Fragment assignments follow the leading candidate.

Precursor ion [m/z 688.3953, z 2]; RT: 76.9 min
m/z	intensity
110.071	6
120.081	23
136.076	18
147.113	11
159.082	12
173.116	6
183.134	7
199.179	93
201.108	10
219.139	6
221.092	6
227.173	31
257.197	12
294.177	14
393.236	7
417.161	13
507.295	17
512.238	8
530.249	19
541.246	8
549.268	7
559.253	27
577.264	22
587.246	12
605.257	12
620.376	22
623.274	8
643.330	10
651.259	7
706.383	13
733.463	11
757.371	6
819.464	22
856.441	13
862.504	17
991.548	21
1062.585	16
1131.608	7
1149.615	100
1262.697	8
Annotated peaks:
1149.615,y10
199.179,a2
227.173,b2
120.081,imm(F)
620.376,y5
991.548,y8
862.504,y7
507.295,y4
1062.585,y9
294.177,y2
417.161,internal SAEE
733.463,y6
147.113,y1
643.330,b6
1262.697,y11
1131.608,y10-H2O
Matches:
* IISAEEILNVFK (confidence 99%)
Elemental formula: C64H106N14O19
Precursor mass error: +0.1 ppm
Intensity explained: 60%
Bond coverage: 10 of 11
Observed mass: 1374.776 Da
Order not fixed by the main ion series: N9-V10

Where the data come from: Protease: trypsin.